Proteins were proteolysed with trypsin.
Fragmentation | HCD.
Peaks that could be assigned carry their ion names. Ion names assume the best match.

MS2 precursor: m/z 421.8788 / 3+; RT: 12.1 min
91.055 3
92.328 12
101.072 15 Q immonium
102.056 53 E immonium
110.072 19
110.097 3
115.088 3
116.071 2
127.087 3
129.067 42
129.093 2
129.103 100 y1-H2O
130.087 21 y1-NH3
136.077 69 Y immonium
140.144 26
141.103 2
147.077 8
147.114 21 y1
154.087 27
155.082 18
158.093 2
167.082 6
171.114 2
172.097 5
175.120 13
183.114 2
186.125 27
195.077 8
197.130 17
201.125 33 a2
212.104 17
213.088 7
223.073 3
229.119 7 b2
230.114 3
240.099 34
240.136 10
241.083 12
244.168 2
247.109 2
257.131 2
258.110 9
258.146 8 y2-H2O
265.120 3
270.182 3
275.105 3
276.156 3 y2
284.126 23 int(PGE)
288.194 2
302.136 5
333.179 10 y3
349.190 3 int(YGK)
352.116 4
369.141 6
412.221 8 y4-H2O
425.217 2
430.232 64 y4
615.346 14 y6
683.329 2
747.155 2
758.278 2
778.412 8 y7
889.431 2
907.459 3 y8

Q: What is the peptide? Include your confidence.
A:
1. VEQEYGKPGEK (0.99)

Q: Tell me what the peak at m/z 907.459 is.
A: The ion at m/z 907.459 is y8, corresponding to the last 8 residues (EYGKPGEK), charge 1+.

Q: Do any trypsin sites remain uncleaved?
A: No, none.

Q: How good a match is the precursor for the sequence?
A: Calculated m/z 421.8787 implies an error of +0.2 ppm.